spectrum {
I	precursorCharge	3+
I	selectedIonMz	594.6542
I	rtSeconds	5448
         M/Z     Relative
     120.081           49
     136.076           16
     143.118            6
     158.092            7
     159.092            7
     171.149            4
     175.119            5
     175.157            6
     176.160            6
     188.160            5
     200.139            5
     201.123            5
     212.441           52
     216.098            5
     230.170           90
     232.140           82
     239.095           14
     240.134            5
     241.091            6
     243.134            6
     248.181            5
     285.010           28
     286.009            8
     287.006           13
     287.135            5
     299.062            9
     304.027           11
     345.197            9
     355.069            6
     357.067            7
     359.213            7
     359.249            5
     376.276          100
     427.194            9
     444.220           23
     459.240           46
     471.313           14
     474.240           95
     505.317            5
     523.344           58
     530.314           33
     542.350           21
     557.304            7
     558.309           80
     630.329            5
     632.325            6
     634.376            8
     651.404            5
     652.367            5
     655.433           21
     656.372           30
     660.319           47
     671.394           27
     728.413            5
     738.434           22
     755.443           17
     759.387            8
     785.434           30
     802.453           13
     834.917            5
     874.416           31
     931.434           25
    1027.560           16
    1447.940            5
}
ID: [TMT6plex]-EDWVDGISQFK[TMT6plex] - secure, 99%
Modified residues: a TMT 6/10/11-plex tag on the N-terminus and a TMT 6/10/11-plex tag on K11
Molecular formula: C76[13C]8H126N16[15N]2O24
Calculated mass: 1780.9401 Da
Error: +0.4 ppm
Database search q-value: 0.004
Source protein: Serine hydrolase BPHL (Bphl, Q8R164)
Protein positions: 207-217
Cleavage: one end was not made by the enzyme
Stretches of unproven order: none
Annotation: 120.08 immonium F; 159.09 immonium W; 230.17 intact tag; 359.21 b1; 359.25 y1-17; 376.28 y1; 474.24 b2; 523.34 y2; 632.33 a3; 634.38 y3-17; 651.40 y3; 660.32 b3; 738.43 y4; 759.39 b4; 874.42 b5; 931.43 b6

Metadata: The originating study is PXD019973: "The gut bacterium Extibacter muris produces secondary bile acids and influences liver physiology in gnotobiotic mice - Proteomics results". In terms of species, the sample is from Mus musculus. Recorded for this sample: material: liver. Protease for the digest: trypsin. The instrument in this experiment was Q Exactive HF.